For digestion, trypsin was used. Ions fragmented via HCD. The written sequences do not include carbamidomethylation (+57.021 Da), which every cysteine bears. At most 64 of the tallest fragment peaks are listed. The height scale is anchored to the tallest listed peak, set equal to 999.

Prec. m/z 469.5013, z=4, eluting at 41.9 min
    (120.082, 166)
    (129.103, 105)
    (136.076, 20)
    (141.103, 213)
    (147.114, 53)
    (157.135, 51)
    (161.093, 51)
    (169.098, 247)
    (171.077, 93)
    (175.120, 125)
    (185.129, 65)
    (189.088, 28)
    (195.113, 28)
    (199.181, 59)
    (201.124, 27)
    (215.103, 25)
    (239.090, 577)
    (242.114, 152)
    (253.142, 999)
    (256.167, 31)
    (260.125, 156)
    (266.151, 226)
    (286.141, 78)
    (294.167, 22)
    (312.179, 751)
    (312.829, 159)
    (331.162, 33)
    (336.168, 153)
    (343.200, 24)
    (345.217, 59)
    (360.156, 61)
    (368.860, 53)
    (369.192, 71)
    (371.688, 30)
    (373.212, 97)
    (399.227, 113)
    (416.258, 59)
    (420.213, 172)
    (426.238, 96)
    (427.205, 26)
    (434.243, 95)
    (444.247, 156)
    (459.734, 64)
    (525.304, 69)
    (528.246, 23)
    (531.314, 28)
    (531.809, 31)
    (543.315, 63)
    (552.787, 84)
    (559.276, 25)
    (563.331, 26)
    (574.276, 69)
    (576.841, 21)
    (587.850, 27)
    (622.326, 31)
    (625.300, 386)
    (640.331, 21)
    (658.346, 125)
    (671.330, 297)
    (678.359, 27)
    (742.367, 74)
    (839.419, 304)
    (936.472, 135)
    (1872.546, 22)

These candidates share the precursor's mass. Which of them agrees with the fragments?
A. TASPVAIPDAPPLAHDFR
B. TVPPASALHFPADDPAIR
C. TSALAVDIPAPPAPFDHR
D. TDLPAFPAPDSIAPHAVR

Which one? C, TSALAVDIPAPPAPFDHR. Matched b and y ions by option: 3 for A, 2 for B, 20 for C and 2 for D.

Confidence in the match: 0.99
Ion assignments: 120.082: imm. F | 141.103: int. PA-CO | 157.135: int. AL-CO | 161.093: a2 | 169.098: int. PA | 171.077: b2-H2O | 175.120: y1 | 185.129: int. AL | 189.088: b2 | 195.113: int. PP | 215.103: int. VD | 242.114: b3-H2O | 256.167: int. ALA | 260.125: b3 | 266.151: int. PAP | 286.141: int. AVD | 294.167: y2-H2O | 312.179: y2 | 312.829: y8+++ | 336.168: y5++ | 343.200: int. SALA | 345.217: a4 | 360.156: int. PFD | 368.860: y10+++ | 369.192: y10+++ isotope | 371.688: y6++ | 373.212: b4 | 399.227: int. LAVD | 420.213: y7++ | 426.238: b5-H2O | 427.205: y3 | 434.243: int. PAPPA | 444.247: b5 | 459.734: y8-H2O++ | 525.304: b6-H2O | 528.246: int. PAPFD | 543.315: b6 | 552.787: y10++ | 574.276: y4 | 625.300: int. PPAPFD | 640.331: b7-H2O | 658.346: b7 | 671.330: y5 | 742.367: y6 | 839.419: y7 | 936.472: y8